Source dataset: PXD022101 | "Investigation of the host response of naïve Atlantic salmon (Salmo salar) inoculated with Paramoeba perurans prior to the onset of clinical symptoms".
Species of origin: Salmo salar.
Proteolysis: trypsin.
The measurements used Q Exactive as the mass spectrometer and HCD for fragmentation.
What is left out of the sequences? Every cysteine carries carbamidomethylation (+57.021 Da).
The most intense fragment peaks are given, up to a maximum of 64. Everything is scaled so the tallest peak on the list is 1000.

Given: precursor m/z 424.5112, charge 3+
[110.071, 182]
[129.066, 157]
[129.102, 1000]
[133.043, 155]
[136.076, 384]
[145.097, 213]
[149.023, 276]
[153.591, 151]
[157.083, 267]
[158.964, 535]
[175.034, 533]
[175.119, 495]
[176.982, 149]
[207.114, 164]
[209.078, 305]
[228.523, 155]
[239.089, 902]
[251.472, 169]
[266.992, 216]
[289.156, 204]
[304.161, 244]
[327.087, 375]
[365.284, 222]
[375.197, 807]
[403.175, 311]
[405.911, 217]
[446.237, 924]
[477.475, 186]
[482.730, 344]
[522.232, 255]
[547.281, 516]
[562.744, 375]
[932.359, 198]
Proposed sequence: M[Oxidation]CCEKTAAER
Confidence: almost certain
PTMs: oxidation on M1 | Elemental formula: C47H82N16O19S3 | Calculated monoisotopic mass: 1270.5104 Da | Precursor error: +1.1 ppm | Cleavages seen: 7 of 9 | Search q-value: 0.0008 | Precursor neutral mass: 1270.512 Da
Marked peaks: imm. C(cam) (133.043), y1 (175.119), y2 (304.161), y3 (375.197), precursor-CH4SO+++ (403.175), y4 (446.237), y8++ (482.730), y5 (547.281), y9++ (562.744)